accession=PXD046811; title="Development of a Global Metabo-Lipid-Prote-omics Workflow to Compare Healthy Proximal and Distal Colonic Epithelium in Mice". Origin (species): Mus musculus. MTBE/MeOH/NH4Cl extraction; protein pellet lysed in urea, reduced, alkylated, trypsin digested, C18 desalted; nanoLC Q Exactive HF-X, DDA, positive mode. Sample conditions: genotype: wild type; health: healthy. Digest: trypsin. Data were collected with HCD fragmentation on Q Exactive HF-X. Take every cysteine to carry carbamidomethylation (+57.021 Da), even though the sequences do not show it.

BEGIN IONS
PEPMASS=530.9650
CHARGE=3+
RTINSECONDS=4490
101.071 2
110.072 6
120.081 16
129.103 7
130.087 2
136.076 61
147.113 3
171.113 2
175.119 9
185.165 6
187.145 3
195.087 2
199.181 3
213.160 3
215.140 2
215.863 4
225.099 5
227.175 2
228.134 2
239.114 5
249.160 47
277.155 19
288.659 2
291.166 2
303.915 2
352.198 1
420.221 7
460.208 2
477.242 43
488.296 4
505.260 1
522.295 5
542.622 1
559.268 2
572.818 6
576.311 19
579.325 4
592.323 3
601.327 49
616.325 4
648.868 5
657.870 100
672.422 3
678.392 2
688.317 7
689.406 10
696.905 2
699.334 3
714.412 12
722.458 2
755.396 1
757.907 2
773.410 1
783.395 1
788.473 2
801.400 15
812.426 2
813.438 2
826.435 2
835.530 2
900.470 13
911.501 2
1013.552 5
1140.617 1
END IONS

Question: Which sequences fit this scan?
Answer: YLLGTSLARPCIAR
Chance of being right: 99%

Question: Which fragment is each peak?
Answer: 136.076 immonium Y | 171.113 internal LG | 175.119 y1 | 199.181 internal LL-CO | 227.175 internal LL | 249.160 a2 | 277.155 b2 | 522.295 y9++ | 572.818 y10++ | 592.323 y11-H2O++ | 601.327 y11++ | 616.325 y5 | 648.868 y12-H2O++ | 657.870 y12++ | 714.412 y13++ | 755.396 y6-NH3 | 826.435 y7-NH3
Probably mixed in: KSDIDEIVLVGGSTR, charge 3, m/z 530.29; its peaks: 420.221 y4 | 477.242 y5 | 576.311 y6 | 688.317 b6 | 801.400 b7 | 900.470 b8 | 1013.552 b9